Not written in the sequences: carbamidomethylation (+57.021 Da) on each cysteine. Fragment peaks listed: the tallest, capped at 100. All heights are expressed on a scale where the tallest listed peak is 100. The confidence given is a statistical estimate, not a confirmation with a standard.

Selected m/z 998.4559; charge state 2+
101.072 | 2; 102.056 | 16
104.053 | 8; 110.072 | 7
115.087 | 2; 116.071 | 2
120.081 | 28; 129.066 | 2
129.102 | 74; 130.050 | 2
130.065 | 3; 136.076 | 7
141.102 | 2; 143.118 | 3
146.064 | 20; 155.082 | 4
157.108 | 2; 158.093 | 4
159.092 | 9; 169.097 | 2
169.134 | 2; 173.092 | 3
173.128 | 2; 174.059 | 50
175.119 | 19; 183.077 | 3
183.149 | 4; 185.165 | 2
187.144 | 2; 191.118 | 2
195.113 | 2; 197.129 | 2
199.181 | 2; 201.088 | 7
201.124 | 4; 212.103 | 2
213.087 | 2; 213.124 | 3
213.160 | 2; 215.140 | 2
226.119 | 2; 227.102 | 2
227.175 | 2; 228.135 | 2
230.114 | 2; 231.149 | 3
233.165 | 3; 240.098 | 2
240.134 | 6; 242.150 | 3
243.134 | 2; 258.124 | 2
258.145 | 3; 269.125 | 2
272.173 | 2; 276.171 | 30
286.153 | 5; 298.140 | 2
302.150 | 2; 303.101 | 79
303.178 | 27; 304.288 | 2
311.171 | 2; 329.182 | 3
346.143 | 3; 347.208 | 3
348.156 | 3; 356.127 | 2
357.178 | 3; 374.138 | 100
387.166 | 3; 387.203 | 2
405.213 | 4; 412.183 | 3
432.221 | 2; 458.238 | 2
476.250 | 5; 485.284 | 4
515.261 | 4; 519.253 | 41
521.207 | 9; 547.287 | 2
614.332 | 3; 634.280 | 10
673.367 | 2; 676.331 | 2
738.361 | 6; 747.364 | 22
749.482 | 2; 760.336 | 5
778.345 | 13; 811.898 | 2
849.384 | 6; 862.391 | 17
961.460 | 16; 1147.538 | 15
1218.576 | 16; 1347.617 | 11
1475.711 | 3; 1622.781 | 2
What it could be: {"(ac)-MEAFKEAWVDIDSEQR": 0.99}
Modified residues: acetylation on the N-terminus | Formula: C87H130N22O30S | Share of listed intensity explained: 77% | Bonds covered: 15 of 15 | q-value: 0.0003 | Observed mass: 1994.897 Da
Interpreted peaks: 101.072 -> Imm-Q; 102.056 -> Imm-E; 104.053 -> Imm-M; 120.081 -> Imm-F; 146.064 -> a1; 157.108 -> y1-H2O; 158.093 -> y1-NH3; 159.092 -> Imm-W; 173.092 -> int EA-CO; 174.059 -> b1; 175.119 -> y1; 183.077 -> int EA-H2O; 201.088 -> int EA; 240.134 -> int KE-H2O; 258.124 -> int AW; 258.145 -> int KE; 276.171 -> int FK; 286.153 -> y2-NH3; 303.101 -> b2; 303.178 -> y2; 311.171 -> int KEA-H2O; 329.182 -> int KEA; 346.143 -> a3; 347.208 -> int AFK; 348.156 -> int EAF; 356.127 -> b3-H2O; 374.138 -> b3; 387.166 -> int EAW; 387.203 -> int FKE-H2O; 405.213 -> int FKE; 432.221 -> y3; 476.250 -> int EAFK; 515.261 -> int KEAW; 519.253 -> y4; 521.207 -> b4; 634.280 -> y5; 738.361 -> y12++; 747.364 -> y6; 760.336 -> b6-H2O; 778.345 -> b6; 811.898 -> y13++; 849.384 -> b7; 862.391 -> y7; 961.460 -> y8; 1147.538 -> y9; 1218.576 -> y10; 1347.617 -> y11; 1475.711 -> y12; 1622.781 -> y13

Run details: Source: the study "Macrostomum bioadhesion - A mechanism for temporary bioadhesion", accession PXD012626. Derived from Macrostomum lignano. The sample: strain: DV1. Protease used: trypsin. Run on Q Exactive, fragmented with HCD.